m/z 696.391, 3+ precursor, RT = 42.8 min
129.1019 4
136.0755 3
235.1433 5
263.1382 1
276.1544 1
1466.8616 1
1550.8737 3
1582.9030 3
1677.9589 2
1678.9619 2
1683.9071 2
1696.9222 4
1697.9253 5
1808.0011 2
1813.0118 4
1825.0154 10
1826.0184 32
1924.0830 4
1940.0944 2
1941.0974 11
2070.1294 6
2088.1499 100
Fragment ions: y2 (276.1544), y11 (1466.8616), y13 (1696.9222), y14 (1825.0154), y15 (1924.0830), b2 (263.1382), b13 (1683.9071), b15 (1940.0944), y14-NH3 (1808.0011), a2 (235.1433), Imm-Y (136.0755), y13 isotope (1697.9253)
Plausible peptides: {"YVKDDIFRIYIKEKKE": "90%"}
Mods: none; Molecular formula: C98H155N23O27; Calculated monoisotopic mass: 2086.1463 Da; Bond coverage: 7 of 15; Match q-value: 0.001; Species: Bos taurus; Order not shown by the fragments: I6-E13

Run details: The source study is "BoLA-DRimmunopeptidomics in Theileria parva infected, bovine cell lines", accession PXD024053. Sampled organism(s): Bos taurus. Prep note: protease digestion skipped.